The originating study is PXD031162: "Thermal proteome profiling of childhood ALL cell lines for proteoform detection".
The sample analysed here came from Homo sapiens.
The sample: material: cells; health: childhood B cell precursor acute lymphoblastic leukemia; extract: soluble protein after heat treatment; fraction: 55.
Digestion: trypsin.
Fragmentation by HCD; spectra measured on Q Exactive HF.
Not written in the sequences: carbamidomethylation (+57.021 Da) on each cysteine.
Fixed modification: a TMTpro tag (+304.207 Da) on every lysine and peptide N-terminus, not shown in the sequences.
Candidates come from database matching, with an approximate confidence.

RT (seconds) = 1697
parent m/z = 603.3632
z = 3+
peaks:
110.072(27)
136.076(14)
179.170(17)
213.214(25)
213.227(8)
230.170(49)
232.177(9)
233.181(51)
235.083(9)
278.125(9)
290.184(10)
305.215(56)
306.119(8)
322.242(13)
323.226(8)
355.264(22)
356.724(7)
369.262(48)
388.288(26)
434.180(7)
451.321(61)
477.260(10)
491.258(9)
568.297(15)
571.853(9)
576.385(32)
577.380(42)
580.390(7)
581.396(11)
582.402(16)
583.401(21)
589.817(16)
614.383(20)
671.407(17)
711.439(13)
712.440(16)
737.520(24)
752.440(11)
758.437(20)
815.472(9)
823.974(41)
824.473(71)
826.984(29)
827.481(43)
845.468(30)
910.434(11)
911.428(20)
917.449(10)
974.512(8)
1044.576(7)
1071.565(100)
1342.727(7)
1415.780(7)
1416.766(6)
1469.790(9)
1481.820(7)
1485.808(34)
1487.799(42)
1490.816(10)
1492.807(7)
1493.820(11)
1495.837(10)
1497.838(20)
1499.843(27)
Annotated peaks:
451.321: y1
614.383: y2
671.407: y3
758.437: y4
845.468: y5
974.512: y6
1071.565: y7
737.520: b1
369.262: b1²⁺
136.076: imm Y
305.215: intact tag
Best match: KPESSGYK (confidence 99%)
Modified residues: only the fixed ones; Cleavages seen: 7 of 7; Protein's organism: Homo sapiens